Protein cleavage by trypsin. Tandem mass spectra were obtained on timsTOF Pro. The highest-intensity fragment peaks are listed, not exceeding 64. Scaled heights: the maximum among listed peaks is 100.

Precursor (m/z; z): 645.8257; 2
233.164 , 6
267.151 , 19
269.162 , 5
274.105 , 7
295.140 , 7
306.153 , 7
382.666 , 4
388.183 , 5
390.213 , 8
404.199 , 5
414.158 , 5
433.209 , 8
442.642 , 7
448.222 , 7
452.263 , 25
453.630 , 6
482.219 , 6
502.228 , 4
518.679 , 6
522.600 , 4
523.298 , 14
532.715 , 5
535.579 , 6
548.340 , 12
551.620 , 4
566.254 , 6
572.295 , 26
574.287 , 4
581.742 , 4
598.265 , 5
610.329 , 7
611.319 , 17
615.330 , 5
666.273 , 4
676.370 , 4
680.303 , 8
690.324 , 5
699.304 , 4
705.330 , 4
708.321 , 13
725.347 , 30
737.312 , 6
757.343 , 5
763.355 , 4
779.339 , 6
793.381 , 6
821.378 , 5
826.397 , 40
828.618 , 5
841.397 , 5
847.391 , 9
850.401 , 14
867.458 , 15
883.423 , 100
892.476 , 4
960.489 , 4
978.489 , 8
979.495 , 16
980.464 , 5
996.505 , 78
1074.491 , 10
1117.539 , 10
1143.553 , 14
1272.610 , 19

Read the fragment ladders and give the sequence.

The precursor is at m/z 645.8257, its charge is 2+, and its neutral mass is 1289.637 Da.

y series from the C-terminal end, starting value H2O + H+ (19.018):
y ion 452.263: +433.245 = residues not identified by this step
y ion 523.298: +71.035 = A
y ion 610.329: +87.031 = S
y ion 725.347: +115.018 = D
y ion 826.397: +101.050 = T
y ion 883.423: +57.026 = G
y ion 996.505: +113.082 = L/I
Whole peptide (MH+) minus the last y ion: 294.14 = a gap consistent with F + F

That gives <294.14>LGTDSA<433.245>; these steps do not settle the rest. L is written for L/I.

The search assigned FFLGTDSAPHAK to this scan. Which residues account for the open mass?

FF weighs 294.137, for the gap of 294.14.
PHAK weighs 433.244, for the gap of 433.245.
Calculated mass 1289.640 Da; observed 1289.637 Da.

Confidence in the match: firm, 99%
Peak annotations: 267.151 a_2, 295.140 b_2, 306.153 internal APH, 390.213 b_3-H2O, 433.209 y_9-H2O^2, 452.263 y_4, 523.298 y_5, 572.295 y_11^2, 610.329 y_6, 708.321 y_7-NH3, 725.347 y_7, 821.378 b_8-H2O, 826.397 y_8, 883.423 y_9, 978.489 y_10-H2O, 979.495 y_10-NH3, 996.505 y_10